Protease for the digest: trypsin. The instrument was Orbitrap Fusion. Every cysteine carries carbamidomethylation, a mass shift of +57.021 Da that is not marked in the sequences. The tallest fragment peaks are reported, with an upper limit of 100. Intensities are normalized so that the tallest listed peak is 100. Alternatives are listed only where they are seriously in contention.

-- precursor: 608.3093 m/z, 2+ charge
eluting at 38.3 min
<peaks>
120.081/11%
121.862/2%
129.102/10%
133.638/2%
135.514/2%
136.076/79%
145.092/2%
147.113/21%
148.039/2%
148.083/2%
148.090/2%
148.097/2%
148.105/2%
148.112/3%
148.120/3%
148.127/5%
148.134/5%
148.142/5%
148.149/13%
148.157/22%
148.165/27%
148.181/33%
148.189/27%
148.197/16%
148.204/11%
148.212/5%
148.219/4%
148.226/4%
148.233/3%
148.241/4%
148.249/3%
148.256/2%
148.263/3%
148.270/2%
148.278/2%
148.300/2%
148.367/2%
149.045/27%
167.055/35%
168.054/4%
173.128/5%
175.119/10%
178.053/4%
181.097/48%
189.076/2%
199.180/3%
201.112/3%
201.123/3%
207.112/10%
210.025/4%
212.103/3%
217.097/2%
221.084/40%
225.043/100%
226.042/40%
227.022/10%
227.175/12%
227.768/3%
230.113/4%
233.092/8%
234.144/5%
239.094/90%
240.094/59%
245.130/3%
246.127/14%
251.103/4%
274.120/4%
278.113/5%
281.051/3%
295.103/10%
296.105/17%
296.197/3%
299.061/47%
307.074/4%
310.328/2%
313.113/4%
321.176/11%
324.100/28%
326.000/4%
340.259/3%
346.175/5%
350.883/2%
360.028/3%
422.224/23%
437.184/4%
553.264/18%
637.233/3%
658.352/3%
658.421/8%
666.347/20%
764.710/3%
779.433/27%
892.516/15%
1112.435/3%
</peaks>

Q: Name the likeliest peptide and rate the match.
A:
1. YCILLMTSSK - firm, 99%

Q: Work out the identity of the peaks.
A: 136.076 (imm(Y)) | 324.100 (b2) | 779.433 (y7) | 422.224 (y4) | 147.113 (y1) | 666.347 (y6) | 553.264 (y5) | 296.105 (a2) | 892.516 (y8) | 321.176 (y3) | 129.102 (y1-H2O) | 234.144 (y2) | 437.184 (b3) | 340.259 (internal-ILL)

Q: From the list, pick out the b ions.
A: b2 and b3.

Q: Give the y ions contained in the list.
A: y1, y2, y3, y4, y5, y6, y7 and y8.

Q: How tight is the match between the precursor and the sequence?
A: The calculated value is m/z 608.3092, and the resulting error is +0.1 ppm.

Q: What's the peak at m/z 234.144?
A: m/z 234.144: y2, the last 2 residues (SK), charge 1+.